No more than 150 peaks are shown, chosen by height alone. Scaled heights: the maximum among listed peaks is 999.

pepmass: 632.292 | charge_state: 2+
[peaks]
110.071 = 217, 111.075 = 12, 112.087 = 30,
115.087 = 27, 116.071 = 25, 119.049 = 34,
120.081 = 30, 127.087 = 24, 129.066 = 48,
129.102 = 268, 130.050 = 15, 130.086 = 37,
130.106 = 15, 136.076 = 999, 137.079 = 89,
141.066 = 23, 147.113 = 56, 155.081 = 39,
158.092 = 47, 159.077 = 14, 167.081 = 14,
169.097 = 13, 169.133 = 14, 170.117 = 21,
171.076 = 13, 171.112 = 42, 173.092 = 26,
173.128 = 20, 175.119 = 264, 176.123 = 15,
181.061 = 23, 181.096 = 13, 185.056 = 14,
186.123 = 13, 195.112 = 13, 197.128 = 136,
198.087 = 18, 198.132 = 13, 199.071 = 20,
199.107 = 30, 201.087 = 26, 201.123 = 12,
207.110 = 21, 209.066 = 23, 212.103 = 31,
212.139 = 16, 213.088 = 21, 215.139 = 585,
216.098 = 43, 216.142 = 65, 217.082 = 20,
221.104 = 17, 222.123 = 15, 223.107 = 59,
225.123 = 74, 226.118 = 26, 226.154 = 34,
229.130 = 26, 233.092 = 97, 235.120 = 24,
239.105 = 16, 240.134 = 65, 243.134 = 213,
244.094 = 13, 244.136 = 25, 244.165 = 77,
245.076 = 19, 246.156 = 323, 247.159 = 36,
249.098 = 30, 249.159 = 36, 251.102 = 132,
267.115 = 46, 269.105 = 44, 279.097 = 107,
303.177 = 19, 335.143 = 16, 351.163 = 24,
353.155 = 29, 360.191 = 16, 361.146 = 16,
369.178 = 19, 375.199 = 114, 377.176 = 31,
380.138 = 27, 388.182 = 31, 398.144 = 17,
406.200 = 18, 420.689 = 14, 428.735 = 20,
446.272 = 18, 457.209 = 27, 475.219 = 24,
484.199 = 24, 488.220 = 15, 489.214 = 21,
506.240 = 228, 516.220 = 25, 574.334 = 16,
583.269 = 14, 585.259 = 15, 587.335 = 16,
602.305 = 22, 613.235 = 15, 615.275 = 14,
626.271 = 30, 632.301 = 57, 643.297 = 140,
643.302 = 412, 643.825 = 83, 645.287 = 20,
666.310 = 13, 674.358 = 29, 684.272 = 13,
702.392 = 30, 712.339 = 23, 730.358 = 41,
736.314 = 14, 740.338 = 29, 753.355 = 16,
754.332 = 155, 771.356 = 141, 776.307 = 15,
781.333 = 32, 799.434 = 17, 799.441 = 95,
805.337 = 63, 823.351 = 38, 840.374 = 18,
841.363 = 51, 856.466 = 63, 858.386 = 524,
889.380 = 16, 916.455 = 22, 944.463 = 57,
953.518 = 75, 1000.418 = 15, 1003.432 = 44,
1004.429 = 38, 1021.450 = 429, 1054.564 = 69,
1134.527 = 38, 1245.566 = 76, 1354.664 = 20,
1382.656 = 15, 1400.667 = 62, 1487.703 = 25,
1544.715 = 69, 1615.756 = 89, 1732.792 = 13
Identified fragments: y1 +R at 175.119, y2 +A at 246.156, y3 +E at 375.199, y4 +M at 506.240, y5 +H at 643.297, y6 +Q at 771.356, y7 +S at 858.386, y8 +Y at 1021.450, y9 +L at 1134.527, b2 +EL at 243.134, b3 +Y at 406.200, b7 at 889.380, y1-NH3 at 158.092, y2-NH3 at 229.130, y4-NH3 at 489.214, y5-NH3 at 626.271, y6-NH3 at 754.332, y6-H2O++ at 377.176, y7-H2O at 840.374, y7-NH3 at 841.363, y7-H2O++ at 420.689, y8-H2O at 1003.432, b2-H2O at 225.123, b3-H2O at 388.182, b4-H2O at 475.219, b6-H2O at 740.338, b8-H2O at 1000.418, a2 at 215.139, EA-CO internal at 173.092, SQ-H2O internal at 198.087, EA internal at 201.087, SQ internal at 216.098, YS-CO internal at 223.107, YS-H2O internal at 233.092, YS internal at 251.102, HM internal at 269.105, SQH-H2O internal at 335.143, SQH internal at 353.155, SQHM internal at 484.199, YSQH internal at 516.220, H immonium at 110.071, R-NH3 immonium at 112.087, Y immonium at 136.076, H immonium isotope at 111.075, Y immonium isotope at 137.079, y1 isotope at 176.123, a2 isotope at 216.142, b2 isotope at 244.136, y2 isotope at 247.159, y8-H2O isotope at 1004.429
Proposed peptides:
1. ELYSQHMEAR (confident)
Elemental formula: C53H82N16O18S; Bonds covered: 9 of 9; Protein's organism: Spodoptera frugiperda; Order taken from the database: none

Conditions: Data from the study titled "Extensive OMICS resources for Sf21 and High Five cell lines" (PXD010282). The study's record names Spodoptera frugiperda and Trichoplusia ni. Conditions of this sample: strain: Sf21; material: cells; extract: tryptic peptides, high pH reversed-phase prefractionated; method: MaxQuant Andromeda peak list, HCD FTMS. Digested with trypsin. These are deconvoluted peaks, so an ion of higher charge, the precursor included, can appear at its 1+ m/z.